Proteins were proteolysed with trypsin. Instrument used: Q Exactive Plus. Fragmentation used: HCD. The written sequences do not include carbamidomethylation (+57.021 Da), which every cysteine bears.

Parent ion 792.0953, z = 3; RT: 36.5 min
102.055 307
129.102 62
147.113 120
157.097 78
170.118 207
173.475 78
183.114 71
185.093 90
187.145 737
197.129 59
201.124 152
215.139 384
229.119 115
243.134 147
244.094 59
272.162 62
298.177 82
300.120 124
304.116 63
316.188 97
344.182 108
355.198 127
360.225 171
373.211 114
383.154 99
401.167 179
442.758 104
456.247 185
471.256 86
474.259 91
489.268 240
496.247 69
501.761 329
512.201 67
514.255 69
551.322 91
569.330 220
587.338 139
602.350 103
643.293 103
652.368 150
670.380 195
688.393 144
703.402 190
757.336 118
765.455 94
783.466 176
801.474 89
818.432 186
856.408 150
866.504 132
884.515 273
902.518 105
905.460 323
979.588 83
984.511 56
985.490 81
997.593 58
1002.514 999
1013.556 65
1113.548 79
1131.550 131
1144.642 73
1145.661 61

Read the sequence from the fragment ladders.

A neutral mass of 2373.264 Da follows from the precursor at m/z 792.0953 with charge 3+.

The y ladder begins at 19.018 (water plus a proton) and is read from the C-terminus:
y1 147.113: +128.095 = K
y3 360.225: +213.112 = a mass that would fit G + R, or N + V
y4 489.268: +129.043 = E
y5 602.350: +113.082 = L/I
y6 703.402: +101.052 = T
y7 818.432: +115.030 = D
y8 905.460: +87.028 = S
y9 1002.514: +97.054 = P
y10 1131.550: +129.036 = E
Interval from the last y ion to the full peptide (MH+): 1242.72 = an unassigned stretch

Take a proton (1.007) as the start and read the b series from the N-terminus:
b2 215.139: +214.132 = a mass that would fit L/I + T
b3 316.188: +101.049 = T
b4 373.211: +57.023 = G
b? 587.338: +214.127 = a mass that would fit L/I + T
b? 688.393: +101.055 = T
b? 801.474: +113.081 = L/I
b? 902.518: +101.044 = T
b? 1144.642: +242.124 = a mass that would fit E + L/I, or K + N

Across the two ladders, b 1144.642 to the complement of y 1131.550: 99.09 = V

Together the steps give [214.132 Da]TG[214.127 Da]TLT[242.124 Da]VEPSDTLE[213.112 Da]K, with each open stretch written as its mass. Each L may be isoleucine.

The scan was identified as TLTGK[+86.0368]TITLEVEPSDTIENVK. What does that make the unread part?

Gap 214.132 -> TL (214.132)
Gap 214.127 -> K[+86.0368] (214.132)
Gap 242.124 -> LE (242.127)
Gap 213.112 -> NV (213.111)
Peptide mass: 2373.253 Da (calculated).

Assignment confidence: probable
Assigned peaks:
147.11 → y1
360.23 → y3
489.27 → y4
602.35 → y5
703.40 → y6
818.43 → y7
905.46 → y8
1002.51 → y9
501.76 → y9^2
1131.55 → y10
215.14 → b2
316.19 → b3
373.21 → b4
587.34 → b5
688.39 → b6
801.47 → b7
902.52 → b8
1144.64 → b10
129.10 → y1-H2O
471.26 → y4-H2O
984.51 → y9-H2O
985.49 → y9-NH3
1113.55 → y10-H2O
197.13 → b2-H2O
298.18 → b3-H2O
355.20 → b4-H2O
569.33 → b5-H2O
670.38 → b6-H2O
783.47 → b7-H2O
884.52 → b8-H2O
442.76 → b8-H2O^2
997.59 → b9-H2O
187.15 → a2
157.10 → int. PS-CO
185.09 → int. PS
201.12 → int. EV-CO
229.12 → int. EV
243.13 → int. LE
244.09 → int. EN
272.16 → int. GK[+86.0368]
300.12 → int. PSD
304.12 → int. SDT
344.18 → int. TLE
401.17 → int. PSDT
456.25 → int. IENV
474.26 → int. TGK[+86.0368]T
514.26 → int. PSDTI
643.29 → int. PSDTIE
102.06 → imm E